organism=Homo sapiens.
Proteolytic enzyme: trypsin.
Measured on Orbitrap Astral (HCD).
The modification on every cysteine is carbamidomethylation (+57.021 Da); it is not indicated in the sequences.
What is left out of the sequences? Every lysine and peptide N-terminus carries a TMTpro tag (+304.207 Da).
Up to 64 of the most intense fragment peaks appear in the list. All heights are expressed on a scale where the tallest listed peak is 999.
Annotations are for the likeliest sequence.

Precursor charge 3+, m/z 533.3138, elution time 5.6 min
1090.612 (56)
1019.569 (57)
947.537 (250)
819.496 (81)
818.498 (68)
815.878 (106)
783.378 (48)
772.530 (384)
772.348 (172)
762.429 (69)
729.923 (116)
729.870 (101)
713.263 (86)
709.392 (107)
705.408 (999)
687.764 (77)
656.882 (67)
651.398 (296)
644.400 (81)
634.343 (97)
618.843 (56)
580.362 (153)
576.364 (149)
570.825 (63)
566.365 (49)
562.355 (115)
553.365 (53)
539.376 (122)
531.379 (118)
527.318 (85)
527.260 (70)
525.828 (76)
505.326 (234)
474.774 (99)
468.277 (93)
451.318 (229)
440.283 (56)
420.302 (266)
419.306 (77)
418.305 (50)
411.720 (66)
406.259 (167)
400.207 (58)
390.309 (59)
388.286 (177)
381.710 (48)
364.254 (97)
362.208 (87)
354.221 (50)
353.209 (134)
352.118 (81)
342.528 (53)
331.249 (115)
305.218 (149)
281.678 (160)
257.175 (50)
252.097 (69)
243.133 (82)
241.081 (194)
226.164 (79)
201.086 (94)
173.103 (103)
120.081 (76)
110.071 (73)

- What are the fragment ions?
  451.318 y1 +K, 226.164 y1^2, 580.362 y2 +E, 651.398 y3 +A, 406.259 b1 +T, 505.326 b2 +V, 576.364 b3 +A, 705.408 b4 +E, 818.498 b5 +L, 947.537 b6 +E, 562.355 y2-H2O, 281.678 y2-H2O^2, 762.429 y4-H2O, 527.318 precursor-H2O^3

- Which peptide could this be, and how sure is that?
  TVAELEAEK
ID confidence: confident

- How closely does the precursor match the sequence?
  The m/z calculates to 533.3146, so the error is -1.5 ppm.

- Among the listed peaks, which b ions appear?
  b1, b2, b3, b4, b5 and b6.

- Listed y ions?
  y1, y2 and y3.